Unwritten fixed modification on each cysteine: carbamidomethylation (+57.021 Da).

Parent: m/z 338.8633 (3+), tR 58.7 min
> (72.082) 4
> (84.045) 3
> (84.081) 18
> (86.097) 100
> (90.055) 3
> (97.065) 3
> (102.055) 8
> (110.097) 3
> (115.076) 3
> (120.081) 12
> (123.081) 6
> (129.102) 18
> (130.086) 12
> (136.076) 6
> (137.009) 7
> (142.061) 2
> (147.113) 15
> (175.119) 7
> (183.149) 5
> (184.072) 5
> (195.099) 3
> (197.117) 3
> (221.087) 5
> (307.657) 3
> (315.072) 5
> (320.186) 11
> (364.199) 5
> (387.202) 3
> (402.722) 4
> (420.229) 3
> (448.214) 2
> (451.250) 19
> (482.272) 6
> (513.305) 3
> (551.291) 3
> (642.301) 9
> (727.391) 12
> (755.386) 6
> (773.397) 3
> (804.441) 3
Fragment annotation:
L/I immonium: 86.10
y_7²⁺: 451.25
y_1-H2O: 129.10
K-NH3 immonium: 84.08
y_1: 147.11
a_6: 727.39
y_1-NH3: 130.09
int PLRDC: 642.30
b_6: 755.39
int PLRD: 482.27
a_2: 183.15
y_6²⁺: 402.72
y_6: 804.44
y_3: 420.23
Likeliest peptide: IPLRDCLK
Certainty: 99%
Modifications: only the fixed ones
Calculated mass: 1013.5692 Da
Precursor error: -1.1 ppm
Share of listed intensity explained: 66%
Bonds covered: 5 of 7
Precursor neutral mass: 1013.568 Da
Order not shown by the fragments: L3-D5

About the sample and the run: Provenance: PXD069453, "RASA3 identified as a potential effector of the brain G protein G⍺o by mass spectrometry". Species: Mus musculus. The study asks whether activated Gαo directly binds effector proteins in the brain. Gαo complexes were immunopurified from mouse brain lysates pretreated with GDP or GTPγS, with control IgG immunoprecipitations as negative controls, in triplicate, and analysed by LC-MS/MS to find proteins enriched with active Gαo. Proteins were cut into peptides with trypsin. Tandem mass spectra were obtained on Q Exactive Plus by means of HCD fragmentation.